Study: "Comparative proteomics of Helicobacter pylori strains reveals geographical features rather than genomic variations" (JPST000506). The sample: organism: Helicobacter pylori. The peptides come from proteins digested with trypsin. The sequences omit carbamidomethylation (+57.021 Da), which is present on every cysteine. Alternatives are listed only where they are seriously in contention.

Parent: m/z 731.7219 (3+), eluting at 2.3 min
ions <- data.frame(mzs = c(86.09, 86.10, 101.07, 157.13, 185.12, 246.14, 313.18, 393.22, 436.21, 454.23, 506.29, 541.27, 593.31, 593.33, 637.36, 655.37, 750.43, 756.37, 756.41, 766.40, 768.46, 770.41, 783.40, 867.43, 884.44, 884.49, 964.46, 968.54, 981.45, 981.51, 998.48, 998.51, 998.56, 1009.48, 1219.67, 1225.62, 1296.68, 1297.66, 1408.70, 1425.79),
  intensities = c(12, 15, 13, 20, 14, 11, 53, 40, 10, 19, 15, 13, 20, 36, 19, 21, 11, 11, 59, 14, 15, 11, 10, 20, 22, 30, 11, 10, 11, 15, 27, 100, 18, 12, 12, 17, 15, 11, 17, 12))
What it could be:
#1 AIQLGTAIEANINQYSIFAR (prob. 0.55)
#2 AIQLGTAIEANINQYSLFAR (prob. 0.35)
Measured neutral mass: 2192.144 Da
Annotated peaks for the leading candidate: [(86.10, "imm L/I"), (593.33, "y5"), (637.36, "b7-H2O"), (655.37, "b7"), (756.41, "y6"), (768.46, "b8"), (867.43, "y7-NH3"), (884.44, "y16 2+"), (968.54, "b10"), (998.51, "y8"), (1225.62, "y10"), (1296.68, "y11"), (1408.70, "y12-NH3")]